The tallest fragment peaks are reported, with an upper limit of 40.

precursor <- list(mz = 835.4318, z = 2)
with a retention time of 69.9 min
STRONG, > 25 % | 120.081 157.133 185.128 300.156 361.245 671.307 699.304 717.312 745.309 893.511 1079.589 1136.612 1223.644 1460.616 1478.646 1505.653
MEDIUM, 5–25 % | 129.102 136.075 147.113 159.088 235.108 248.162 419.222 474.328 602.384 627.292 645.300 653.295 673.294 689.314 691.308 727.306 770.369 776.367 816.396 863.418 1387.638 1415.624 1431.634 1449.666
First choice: ALDFSGWYQQILTK
P(correct): 99%
Runners-up: none found
Modifications: none
Calculated mass: 1668.8512 Da
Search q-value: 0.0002
Neutral mass: 1668.849 Da
Peak identities: {"1136.61": "y9", "1223.64": "y10", "893.51": "y7", "300.16": "b3", "157.13": "a2", "1079.59": "y8", "185.13": "b2", "120.08": "F immonium", "361.25": "y3", "235.11": "internal FS", "248.16": "y2", "147.11": "y1", "602.38": "y5", "474.33": "y4", "129.10": "y1-H2O", "136.08": "Y immonium"}

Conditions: Enzymatic digestion was performed using trypsin.